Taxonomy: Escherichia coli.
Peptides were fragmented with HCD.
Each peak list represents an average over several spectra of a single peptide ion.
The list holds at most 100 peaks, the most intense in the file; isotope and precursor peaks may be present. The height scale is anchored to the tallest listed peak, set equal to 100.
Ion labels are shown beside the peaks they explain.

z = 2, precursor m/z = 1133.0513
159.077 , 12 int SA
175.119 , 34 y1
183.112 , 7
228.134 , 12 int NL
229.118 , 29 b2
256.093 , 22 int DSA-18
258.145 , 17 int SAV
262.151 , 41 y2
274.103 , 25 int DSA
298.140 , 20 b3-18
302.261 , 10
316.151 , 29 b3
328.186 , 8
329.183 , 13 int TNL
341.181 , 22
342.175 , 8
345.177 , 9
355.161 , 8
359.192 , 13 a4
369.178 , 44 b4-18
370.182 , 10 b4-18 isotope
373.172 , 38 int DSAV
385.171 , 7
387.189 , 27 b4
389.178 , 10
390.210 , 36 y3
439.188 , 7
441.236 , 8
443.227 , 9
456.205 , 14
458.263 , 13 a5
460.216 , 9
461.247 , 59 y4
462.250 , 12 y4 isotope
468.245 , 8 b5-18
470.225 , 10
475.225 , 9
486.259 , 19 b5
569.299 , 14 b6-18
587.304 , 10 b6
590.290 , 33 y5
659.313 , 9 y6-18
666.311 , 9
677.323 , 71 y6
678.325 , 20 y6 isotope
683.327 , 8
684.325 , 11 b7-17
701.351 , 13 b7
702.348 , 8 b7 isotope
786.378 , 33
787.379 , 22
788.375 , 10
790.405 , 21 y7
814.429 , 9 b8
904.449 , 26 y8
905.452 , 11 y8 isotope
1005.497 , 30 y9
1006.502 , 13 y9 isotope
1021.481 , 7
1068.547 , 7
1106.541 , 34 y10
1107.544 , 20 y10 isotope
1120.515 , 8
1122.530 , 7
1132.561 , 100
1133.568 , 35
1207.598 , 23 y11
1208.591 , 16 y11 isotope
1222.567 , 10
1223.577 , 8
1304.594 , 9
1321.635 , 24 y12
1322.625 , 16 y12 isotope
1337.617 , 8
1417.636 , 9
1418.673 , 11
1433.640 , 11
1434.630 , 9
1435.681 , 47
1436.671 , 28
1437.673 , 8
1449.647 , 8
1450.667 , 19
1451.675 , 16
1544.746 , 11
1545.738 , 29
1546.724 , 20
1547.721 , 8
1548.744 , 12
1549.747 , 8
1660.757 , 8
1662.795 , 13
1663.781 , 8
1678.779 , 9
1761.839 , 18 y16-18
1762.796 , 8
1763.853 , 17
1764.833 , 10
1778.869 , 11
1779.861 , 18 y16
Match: LDSAVTNLN[+15.9949]NTTTNLSEAQSR
ID confidence: 99%
Intensity explained: 56%; Bond coverage: 19 of 20; Source protein: Flagellin (fliC, P04949)